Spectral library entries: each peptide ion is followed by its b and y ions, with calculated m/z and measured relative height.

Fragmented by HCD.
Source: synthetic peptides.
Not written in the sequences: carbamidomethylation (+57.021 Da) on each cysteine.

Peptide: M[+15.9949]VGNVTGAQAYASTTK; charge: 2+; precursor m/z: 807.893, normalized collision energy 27
147.113[19] y_1
247.111[264] b_2
248.160[45] y_2
304.133[102] b_3
349.208[45] y_3
418.175[205] b_4
436.240[136] y_4
507.277[133] y_5
517.244[361] b_5
549.775[14] y_11++
618.292[58] b_6
670.341[133] y_6
675.313[15] b_7
734.376[7] y_15++
741.378[144] y_7
746.350[21] b_8
869.436[125] y_8
874.409[22] b_9
940.473[123] y_9
945.446[24] b_10
997.495[523] y_10
1098.543[999] y_11
1108.509[27] b_11
1197.611[229] y_12
1266.578[10] b_13
1311.654[112] y_13
1368.675[390] y_14

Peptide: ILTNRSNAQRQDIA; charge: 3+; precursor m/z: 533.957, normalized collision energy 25
203.139[7] y_2
227.175[132] b_2
328.223[6] b_3
636.824[43] y_11++
641.852[6] b_11++
687.348[999] y_12++
699.366[238] b_12++
730.384[8] y_6
743.890[310] y_13++
755.908[112] b_13++

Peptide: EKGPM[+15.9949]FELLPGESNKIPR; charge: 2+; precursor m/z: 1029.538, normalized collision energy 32
175.119[19] y_1
272.172[94] y_2
385.256[22] y_3
706.323[17] b_6
714.426[35] y_6
843.468[14] y_7
872.459[62] y_15++
900.490[28] y_8
900.969[73] y_16++
948.450[19] b_8
965.017[29] y_17++
997.543[999] y_9
1061.534[27] b_9
1110.627[174] y_10
1223.711[120] y_11
1352.753[58] y_12
1499.822[58] y_13

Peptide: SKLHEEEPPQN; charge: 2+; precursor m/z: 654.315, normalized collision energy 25
133.061[125] y_1
216.134[91] b_2
358.172[220] y_3
455.225[742] y_4
475.733[106] b_8++
524.259[183] b_9++
588.288[999] b_10++
724.362[179] b_6
853.405[935] b_7
950.458[154] b_8
1175.569[163] b_10

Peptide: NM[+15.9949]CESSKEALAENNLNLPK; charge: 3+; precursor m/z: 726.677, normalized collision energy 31
147.113[201] y_1
244.166[894] y_2
262.086[446] b_2
357.250[174] y_3
422.116[111] b_3
471.293[177] y_4
491.684[151] b_8++
527.202[264] b_9++
551.159[92] b_4
583.744[79] b_10++
584.377[145] y_5
698.420[140] y_6
727.404[999] y_13++
812.462[437] y_7
814.436[103] y_15++
854.369[84] b_15++
878.957[114] y_16++
941.505[538] y_8
958.973[362] y_17++
1012.542[721] y_9
1053.398[255] b_9
1125.626[155] y_10
1166.482[79] b_10
1196.663[101] y_11

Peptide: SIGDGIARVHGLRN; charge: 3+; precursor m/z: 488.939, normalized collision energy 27
133.061[4] y_1
201.123[97] b_2
258.145[11] b_3
298.667[2] y_5++
373.172[7] b_4
402.246[1] y_3
426.252[4] y_7++
430.193[1] b_5
459.267[8] y_4
461.770[26] y_8++
503.775[2] b_10++
518.312[10] y_9++
546.823[126] y_10++
596.326[6] y_5
604.336[55] y_11++
632.847[999] y_12++
689.389[7] y_13++
695.395[2] y_6
869.484[1] b_9

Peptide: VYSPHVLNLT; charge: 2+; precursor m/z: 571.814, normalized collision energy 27
120.066[490] y_1
233.150[220] y_2
263.139[525] b_2
342.179[6] b_6++
347.193[28] y_3
350.171[150] b_3
398.721[13] b_7++
440.748[13] y_8++
455.743[226] b_8++
460.277[20] y_4
512.285[86] b_9++
522.280[21] y_9++
559.345[13] y_5
584.283[118] b_5
683.351[183] b_6
696.404[237] y_6
793.457[229] y_7
796.435[190] b_7
880.489[758] y_8
910.478[999] b_8
1023.562[428] b_9
1043.552[219] y_9

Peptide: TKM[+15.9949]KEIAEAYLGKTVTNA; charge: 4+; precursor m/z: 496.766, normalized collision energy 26
169.098[57] b_4+++
204.098[120] y_2
230.150[52] b_2
374.207[30] b_6++
402.235[18] y_8++
409.726[77] b_7++
451.236[19] b_12+++
474.247[164] b_8++
509.766[912] b_9++
527.617[42] b_14+++
560.639[71] b_15+++
591.297[999] b_10++
594.322[144] b_16+++
628.336[37] y_17+++
632.336[119] b_17+++
647.839[177] b_11++
676.350[28] b_12++
690.378[177] y_7
740.397[38] b_13++
747.407[31] b_6
790.921[81] b_14++
803.462[36] y_8
818.444[32] b_7
840.455[33] b_15++
890.979[29] b_16++
1018.524[57] b_9

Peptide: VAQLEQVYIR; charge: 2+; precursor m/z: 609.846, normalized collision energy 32
171.113[259] b_2
175.119[207] y_1
288.203[168] y_2
299.171[470] b_3
339.700[8] y_5++
404.222[8] y_6++
412.255[51] b_4
451.266[387] y_3
460.764[9] y_7++
524.793[16] y_8++
541.298[20] b_5
550.335[297] y_4
560.311[14] y_9++
669.357[18] b_6
678.393[514] y_5
807.436[957] y_6
920.520[999] y_7
1048.579[263] y_8
1119.616[128] y_9